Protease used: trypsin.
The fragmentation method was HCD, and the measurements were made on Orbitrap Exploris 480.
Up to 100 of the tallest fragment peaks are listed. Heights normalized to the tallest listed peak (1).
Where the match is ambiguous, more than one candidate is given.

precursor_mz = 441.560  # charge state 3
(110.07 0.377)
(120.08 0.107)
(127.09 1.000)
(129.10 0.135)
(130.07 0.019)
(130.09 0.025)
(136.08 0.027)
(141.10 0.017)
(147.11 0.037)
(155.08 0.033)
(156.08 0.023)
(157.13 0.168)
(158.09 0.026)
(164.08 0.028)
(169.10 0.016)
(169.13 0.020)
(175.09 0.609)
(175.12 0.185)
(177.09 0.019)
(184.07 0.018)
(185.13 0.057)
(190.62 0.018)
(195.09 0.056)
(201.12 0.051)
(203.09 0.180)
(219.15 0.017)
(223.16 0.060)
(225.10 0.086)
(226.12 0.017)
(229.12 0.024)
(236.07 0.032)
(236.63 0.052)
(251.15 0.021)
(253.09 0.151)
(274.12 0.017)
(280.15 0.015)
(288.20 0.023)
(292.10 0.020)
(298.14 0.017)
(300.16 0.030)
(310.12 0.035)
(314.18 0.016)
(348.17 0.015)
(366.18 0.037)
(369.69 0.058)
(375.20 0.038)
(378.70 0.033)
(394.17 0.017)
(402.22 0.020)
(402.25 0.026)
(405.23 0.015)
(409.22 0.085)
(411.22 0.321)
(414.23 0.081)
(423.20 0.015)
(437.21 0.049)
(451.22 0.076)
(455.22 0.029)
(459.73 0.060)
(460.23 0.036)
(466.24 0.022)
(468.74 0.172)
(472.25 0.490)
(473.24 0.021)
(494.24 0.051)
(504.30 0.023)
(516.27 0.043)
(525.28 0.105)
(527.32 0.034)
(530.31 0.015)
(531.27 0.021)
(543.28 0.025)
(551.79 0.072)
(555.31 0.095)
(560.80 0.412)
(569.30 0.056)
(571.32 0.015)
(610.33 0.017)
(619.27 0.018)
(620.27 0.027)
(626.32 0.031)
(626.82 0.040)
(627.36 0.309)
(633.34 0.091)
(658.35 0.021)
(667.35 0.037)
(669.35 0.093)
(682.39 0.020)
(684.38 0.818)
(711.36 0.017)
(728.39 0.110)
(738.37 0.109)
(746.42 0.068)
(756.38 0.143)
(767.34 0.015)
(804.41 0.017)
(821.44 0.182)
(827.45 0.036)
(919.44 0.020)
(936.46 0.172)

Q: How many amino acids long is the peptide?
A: It contains 12 residues.

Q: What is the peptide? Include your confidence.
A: AMAIDHGPQNIR (prob. 0.99)

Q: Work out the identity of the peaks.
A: 127.09 [internal-GP-CO]; 684.38 [y6]; 175.09 [a2]; 560.80 [y10^2+]; 110.07 [imm H]; 411.22 [y7^2+]; 627.36 [y5]; 175.12 [y1]; 821.44 [y7]; 203.09 [b2]; 468.74 [y8^2+]; 936.46 [y8]; 157.13 [internal-AI-CO]; 253.09 [internal-DH]; 525.28 [y9^2+]; 225.10 [internal-DH-CO]; 551.79 [y10-H2O^2+]; 459.73 [y8-H2O^2+]; 185.13 [internal-AI]; 195.09 [internal-HG]; 201.12 [internal-ID-CO]; 437.21 [internal-AIDH]; 516.27 [y9-H2O^2+]; 626.82 [y11^2+ isotope]; 366.18 [internal-IDH]; 667.35 [y6-NH3]; 460.23 [y8-NH3^2+]; 310.12 [internal-DHG]; 155.08 [internal-GP]; 626.32 [y11^2+]; 300.16 [internal-AID]; 158.09 [y1-NH3]; 402.25 [y3]; 229.12 [internal-ID]; 288.20 [y2]; 919.44 [y8-NH3]; 274.12 [b3]; 610.33 [y5-NH3]; 226.12 [internal-PQ]; 804.41 [y7-NH3]; 314.18 [y5^2+]; 423.20 [internal-IDHG]; 530.31 [y4]
Looks chimeric with: RAPM[Oxidation]PALPPAER (3+, m/z 441.24): 375.20 [y3]; 472.25 [y4]; 569.30 [y5]; 682.39 [y6]